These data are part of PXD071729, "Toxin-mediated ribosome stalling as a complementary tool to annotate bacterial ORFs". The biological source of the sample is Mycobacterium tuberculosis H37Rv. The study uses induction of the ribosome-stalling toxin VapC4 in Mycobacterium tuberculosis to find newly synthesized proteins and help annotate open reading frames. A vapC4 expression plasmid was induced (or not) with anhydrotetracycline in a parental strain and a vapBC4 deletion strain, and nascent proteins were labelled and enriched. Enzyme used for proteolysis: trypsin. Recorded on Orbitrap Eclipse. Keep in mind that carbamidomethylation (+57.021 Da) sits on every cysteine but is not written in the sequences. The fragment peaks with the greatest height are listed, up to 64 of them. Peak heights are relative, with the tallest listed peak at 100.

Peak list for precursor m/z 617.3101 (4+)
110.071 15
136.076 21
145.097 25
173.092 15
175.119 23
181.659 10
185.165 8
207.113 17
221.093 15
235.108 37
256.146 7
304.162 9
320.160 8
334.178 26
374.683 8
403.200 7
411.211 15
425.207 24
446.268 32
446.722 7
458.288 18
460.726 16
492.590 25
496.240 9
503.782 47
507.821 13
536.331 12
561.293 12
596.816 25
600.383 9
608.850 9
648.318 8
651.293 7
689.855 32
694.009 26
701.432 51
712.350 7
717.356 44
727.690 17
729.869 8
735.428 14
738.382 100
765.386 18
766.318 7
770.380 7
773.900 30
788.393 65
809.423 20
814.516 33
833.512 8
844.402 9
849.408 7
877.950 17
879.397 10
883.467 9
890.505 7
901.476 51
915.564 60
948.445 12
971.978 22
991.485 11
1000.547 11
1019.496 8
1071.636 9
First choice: TAITHGMHAAPWADDRPGAHVVR (almost certain, 99%)
Modified residues: none | Calculated mass: 2465.2135 Da | Matched intensity: 48% | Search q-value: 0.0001 | Protein match: Probable acyl-CoA dehydrogenase FadE8 (fadE8, I6X9J0) | Protein's organism: Mycobacterium tuberculosis | Precursor neutral mass: 2465.211 Da
What each peak is:
- 175.12: y(1)
- 735.43: y(7)
- 446.27: y(8)^2
- 503.78: y(9)^2
- 561.29: y(10)^2
- 596.82: y(11)^2
- 689.86: y(12)^2
- 738.38: y(13)^2
- 492.59: y(13)^3
- 773.90: y(14)^2
- 809.42: y(15)^2
- 877.95: y(16)^2
- 971.98: y(18)^2
- 648.32: y(18)^3
- 694.01: y(19)^3
- 727.69: y(20)^3
- 765.39: y(21)^3
- 173.09: b(2)
- 712.35: b(7)
- 849.41: b(8)
- 425.21: b(8)^2
- 460.73: b(9)^2
- 991.49: b(10)
- 496.24: b(10)^2
- 729.87: y(13)-NH3^2
- 145.10: a(2)
- 110.07: immonium H
Looks chimeric with: YAVLATPSAADR, charge 2, m/z 617.83; its peaks: b(2) 235.11, b(3) 334.18, y(7) 717.36, y(8) 788.39, y(9) 901.48, y(10) 1000.55